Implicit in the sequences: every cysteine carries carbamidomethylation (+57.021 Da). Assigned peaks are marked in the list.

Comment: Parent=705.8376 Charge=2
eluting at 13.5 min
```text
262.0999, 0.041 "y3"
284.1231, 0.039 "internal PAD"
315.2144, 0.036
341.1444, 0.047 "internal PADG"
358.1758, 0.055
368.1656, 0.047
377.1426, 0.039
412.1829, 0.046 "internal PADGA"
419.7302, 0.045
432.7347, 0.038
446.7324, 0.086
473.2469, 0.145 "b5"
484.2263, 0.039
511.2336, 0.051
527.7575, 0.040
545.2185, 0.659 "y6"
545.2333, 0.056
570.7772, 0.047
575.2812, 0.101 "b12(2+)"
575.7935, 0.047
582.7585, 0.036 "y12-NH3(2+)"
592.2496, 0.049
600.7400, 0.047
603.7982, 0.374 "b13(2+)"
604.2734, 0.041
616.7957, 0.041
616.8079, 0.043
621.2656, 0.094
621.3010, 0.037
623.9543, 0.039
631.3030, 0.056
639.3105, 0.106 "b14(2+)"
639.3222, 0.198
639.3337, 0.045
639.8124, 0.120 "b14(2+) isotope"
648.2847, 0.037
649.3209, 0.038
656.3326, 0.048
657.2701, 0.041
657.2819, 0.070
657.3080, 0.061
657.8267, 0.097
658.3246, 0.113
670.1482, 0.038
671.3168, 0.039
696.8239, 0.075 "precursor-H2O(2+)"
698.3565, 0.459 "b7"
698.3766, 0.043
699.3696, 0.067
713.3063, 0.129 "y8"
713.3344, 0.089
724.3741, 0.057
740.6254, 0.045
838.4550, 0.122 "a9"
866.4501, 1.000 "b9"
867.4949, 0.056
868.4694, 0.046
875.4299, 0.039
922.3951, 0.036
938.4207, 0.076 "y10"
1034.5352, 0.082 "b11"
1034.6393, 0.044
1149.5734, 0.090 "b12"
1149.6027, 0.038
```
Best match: ASASRPQPAPADGAD
Reliability: 99%
Calculated mass: 1409.6535 Da; Backbone bonds with an ion: 7 of 14; Protein: Breakpoint cluster region protein (BCR, P11274); Protein positions: 92-106; Protein's organism: Homo sapiens; Neutral mass: 1409.661 Da

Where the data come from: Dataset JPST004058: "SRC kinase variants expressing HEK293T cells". The sample was obtained from Homo sapiens. The sample: strain: HEK293T; material: cell lysate; extract: TiO2 phosphopeptide enrichment; genotype: GFP only (control). Peptides were generated by digestion with trypsin.